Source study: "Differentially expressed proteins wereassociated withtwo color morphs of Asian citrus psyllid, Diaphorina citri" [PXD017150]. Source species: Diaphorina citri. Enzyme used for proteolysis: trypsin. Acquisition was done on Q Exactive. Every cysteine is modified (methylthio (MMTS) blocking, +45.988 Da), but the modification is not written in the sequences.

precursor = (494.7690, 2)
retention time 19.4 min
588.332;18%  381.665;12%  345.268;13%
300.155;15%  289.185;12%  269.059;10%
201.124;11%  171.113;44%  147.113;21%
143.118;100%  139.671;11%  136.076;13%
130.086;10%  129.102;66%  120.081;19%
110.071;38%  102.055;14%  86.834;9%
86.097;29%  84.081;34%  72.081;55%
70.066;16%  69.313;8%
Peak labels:
147.113 → y1
289.185 → y3
588.332 → y6
171.113 → b2
300.155 → b3
129.102 → y1-H2O
130.086 → y1-NH3
201.124 → y2-NH3
143.118 → a2
72.081 → V immonium
84.081 → K-NH3 immonium
86.097 → L/I immonium
102.055 → E immonium
Plausible peptides: {"AVETALDAAK": 0.99}
Mods: none | Chemical formula: C42H73N11O16 | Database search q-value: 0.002 | Protein: Pyruvate dehydrogenase E1 component subunit beta (LOC103520085, A0A1S3DLF5) | Position in protein: 72-81 | Order taken from the database: A1-V2, A5-D7